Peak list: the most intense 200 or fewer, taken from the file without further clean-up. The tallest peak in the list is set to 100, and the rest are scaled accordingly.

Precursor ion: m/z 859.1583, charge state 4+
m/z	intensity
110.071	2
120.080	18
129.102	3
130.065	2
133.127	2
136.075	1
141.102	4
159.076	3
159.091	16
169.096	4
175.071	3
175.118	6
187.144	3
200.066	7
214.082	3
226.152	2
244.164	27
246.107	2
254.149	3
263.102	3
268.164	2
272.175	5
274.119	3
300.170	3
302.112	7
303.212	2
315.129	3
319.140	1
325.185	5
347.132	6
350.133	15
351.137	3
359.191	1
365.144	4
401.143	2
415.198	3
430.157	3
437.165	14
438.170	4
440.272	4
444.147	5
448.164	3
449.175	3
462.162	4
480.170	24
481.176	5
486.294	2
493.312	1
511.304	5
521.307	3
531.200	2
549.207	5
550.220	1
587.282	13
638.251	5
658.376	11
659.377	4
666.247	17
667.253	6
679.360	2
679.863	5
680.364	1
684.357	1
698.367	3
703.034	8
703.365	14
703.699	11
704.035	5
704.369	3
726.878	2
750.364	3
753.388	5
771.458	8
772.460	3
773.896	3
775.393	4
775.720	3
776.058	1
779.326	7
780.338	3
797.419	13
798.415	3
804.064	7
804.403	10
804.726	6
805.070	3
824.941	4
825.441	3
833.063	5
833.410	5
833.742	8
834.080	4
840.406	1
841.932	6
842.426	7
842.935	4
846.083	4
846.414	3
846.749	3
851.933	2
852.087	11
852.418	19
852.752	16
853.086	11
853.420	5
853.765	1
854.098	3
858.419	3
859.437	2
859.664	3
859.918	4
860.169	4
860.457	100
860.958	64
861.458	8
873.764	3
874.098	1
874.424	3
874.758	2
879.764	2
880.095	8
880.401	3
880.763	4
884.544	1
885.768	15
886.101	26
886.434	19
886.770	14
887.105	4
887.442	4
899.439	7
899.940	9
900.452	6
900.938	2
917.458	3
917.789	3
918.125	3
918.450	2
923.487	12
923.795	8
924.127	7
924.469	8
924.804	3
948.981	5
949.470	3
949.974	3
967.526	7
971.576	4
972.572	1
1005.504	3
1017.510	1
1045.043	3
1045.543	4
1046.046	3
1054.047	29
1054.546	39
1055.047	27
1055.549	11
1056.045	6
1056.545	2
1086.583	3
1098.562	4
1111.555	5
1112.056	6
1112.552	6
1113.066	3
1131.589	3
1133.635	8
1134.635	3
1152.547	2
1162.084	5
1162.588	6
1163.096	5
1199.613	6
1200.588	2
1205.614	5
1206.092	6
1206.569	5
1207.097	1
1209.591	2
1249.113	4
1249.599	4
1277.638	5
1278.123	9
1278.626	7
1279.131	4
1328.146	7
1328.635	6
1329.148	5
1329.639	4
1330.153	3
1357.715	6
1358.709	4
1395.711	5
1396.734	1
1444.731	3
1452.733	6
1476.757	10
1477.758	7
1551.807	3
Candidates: {"[Carbamyl]-SSFDWLTGSSTDPLVDHTSPSSDSLLFAHKR": "99%"}
Formula: C150H225N41O52; Theoretical neutral mass: 3432.6222 Da; Precursor error: -5.3 ppm; Source protein: DNA-dependent protein kinase catalytic subunit (PRKDC, P78527); Position in protein: 2654-2684; Residues whose order the peaks leave open: S1-F3, P13-L14, H17-T18, P20-D23
Peaks accounted for:
1054.546	y19^2+ M+1
1054.047	y19^2+
1055.047	y19^2+ M+2
886.101	y25^3+ M+1
480.170	b4
886.434	y25^3+ M+2
852.418	y24^3+ M+1
120.080	F immonium
666.247	b5
852.752	y24^3+ M+2
159.091	W immonium
350.133	int(SFD)
885.768	y25^3+
703.365	y19^3+ M+1
886.770	y25^3+ M+3
658.376	y5
1055.549	y19^2+ M+3
852.087	y24^3+
853.086	y24^3+ M+3
703.699	y19^3+ M+2
804.403	y22^3+ M+1
899.940	y16^2+ M+1
703.034	y19^3+
771.458	y6
302.112	int(DW)
804.064	y22^3+
899.439	y16^2+
200.066	b2-H2O
779.326	b6
1328.146	y25^2+
1112.552	y20^2+ M+2
1162.588	y21^2+ M+1
347.132	b3-H2O
1112.056	y20^2+ M+1
841.932	y15^2+
667.253	b5 M+1
175.118	y1
1357.715	y12
272.175	int(WL-CO)
481.176	b4 M+1
948.981	y17^2+
511.304	y4
1162.084	y21^2+
1277.638	y24^2+
704.035	y19^3+ M+3
1111.555	y20^2+
638.251	a5
833.410	y15-NH3^2+
1163.096	y21^2+ M+2
659.377	y5 M+1
365.144	b3
1045.543	y19-NH3^2+
1358.709	y12 M+1
1249.113	y23^2+
440.272	y3
462.162	b4-H2O
971.576	y8
274.119	int(DW-CO)
1046.046	y19-NH3^2+ M+1
300.170	int(WL)
159.076	int(TG)
175.071	int(SS)
1045.043	y19-H2O^2+
772.460	y6 M+1
351.137	int(SFD) M+1
1444.731	y13
263.102	int(FD)
415.198	int(DWL)
679.360	y12^2+
110.071	H immonium
486.294	y8^2+
246.107	int(TGS)
303.212	y2
884.544	y7
359.191	int(LTGS)
972.572	y8 M+1

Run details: Organism of origin: Homo sapiens. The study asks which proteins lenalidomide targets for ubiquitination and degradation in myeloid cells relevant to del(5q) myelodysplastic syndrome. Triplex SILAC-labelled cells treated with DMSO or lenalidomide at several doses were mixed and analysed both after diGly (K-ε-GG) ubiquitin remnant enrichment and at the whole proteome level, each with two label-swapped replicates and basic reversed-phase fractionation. Experimental condition: extract: whole proteome; method: triplex SILAC (light/medium/heavy), basic reversed-phase fractionation, Q Exactive; silac mix: light lenalidomide 1 uM, medium lenalidomide 10 uM, heavy DMSO; fraction: 19. Enzyme used for proteolysis: trypsin. Spectra were acquired by HCD fragmentation.